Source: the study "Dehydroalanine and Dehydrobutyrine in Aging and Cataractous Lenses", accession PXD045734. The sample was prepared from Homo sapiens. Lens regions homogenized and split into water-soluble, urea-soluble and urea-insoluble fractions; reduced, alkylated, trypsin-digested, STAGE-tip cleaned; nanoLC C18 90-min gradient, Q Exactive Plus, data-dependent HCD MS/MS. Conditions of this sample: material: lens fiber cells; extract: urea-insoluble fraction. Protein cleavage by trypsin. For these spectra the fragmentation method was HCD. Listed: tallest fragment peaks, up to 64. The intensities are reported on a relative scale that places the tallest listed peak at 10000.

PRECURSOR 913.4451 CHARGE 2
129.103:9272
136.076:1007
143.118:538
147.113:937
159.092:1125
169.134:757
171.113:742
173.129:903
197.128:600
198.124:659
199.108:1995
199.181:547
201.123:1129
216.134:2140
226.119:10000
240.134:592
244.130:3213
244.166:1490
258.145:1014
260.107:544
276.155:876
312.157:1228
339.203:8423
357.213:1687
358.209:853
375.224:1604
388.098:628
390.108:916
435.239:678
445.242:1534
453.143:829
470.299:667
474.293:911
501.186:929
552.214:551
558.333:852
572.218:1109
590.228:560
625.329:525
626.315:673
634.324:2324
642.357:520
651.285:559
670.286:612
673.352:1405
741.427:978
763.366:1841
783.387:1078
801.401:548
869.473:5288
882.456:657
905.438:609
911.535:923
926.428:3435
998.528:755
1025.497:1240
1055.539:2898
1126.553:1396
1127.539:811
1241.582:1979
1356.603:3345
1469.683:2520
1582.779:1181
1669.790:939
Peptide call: [Carbamidomethyl]-VSLLDDTVYEC[Carbamidomethyl]VVEK - high
Modifications: carbamidomethylation on the N-terminus and carbamidomethylation on C11
Elemental formula: C79H128N18O29S
Calculated mass: 1824.8815 Da
Precursor mass error: -3.2 ppm
Matched intensity: 67%
Bond coverage: 14 of 14
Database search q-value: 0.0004
Protein match: Protein 4.1 (EPB41, P11171)
Neutral mass: 1824.876 Da
Order not fixed by the main ion series: none
Peak annotations: 147.113 is y1, 276.155 is y2, 375.224 is y3, 474.293 is y4, 634.324 is y5, 763.366 is y6, 926.428 is y7, 1025.497 is y8, 1126.553 is y9, 1241.582 is y10, 1356.603 is y11, 1469.683 is y12, 1582.779 is y13, 1669.790 is y14, 244.130 is b2, 357.213 is b3, 470.299 is b4, 801.401 is b7, 258.145 is y2-H2O, 670.286 is y11-NH3++, 226.119 is b2-H2O, 339.203 is b3-H2O, 783.387 is b7-H2O, 882.456 is b8-H2O, 129.103 is a1, 216.134 is a2, 173.129 is int(SL-CO), 201.123 is int(SL), 260.107 is int(C[Carbamidomethyl]V), 453.143 is int(YEC[Carbamidomethyl]), 552.214 is int(VYEC[Carbamidomethyl]), 136.076 is Imm-Y